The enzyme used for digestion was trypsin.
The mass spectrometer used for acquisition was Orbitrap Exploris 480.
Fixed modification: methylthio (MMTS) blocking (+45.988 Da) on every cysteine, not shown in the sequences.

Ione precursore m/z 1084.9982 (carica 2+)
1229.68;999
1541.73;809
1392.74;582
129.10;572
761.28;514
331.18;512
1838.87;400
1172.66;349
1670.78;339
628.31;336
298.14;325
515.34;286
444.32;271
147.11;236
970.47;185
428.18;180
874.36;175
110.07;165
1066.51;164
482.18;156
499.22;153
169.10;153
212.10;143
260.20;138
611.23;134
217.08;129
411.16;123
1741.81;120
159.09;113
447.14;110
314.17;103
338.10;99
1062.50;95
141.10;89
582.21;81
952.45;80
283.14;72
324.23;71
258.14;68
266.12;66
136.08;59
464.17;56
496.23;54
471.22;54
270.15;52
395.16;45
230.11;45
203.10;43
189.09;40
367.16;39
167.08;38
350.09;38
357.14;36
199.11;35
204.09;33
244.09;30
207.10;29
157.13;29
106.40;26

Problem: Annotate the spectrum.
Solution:
147.11 y1 +K
260.20 y2 +I
444.32 y4 +LA
1172.66 y11
1229.68 y12 +G
1392.74 y13 +Y
1541.73 y14 +C
1670.78 y15 +E
1741.81 y16 +A
1838.87 y17 +P
217.08 b2 +TD
428.18 b4 +NP
499.22 b5 +A
129.10 y1-H2O
411.16 b4-NH3
482.18 b5-NH3
611.23 b6-NH3
189.09 a2
471.22 a5
141.10 internal PA-CO
169.10 internal PA
212.10 internal NP
283.14 internal NPA
298.14 internal PAE
350.09 internal AEC
447.14 internal PAEC
136.08 immonium Y

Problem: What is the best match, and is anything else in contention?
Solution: TDNPAECYGGTEEQLALAIK
Match confidence: 0.99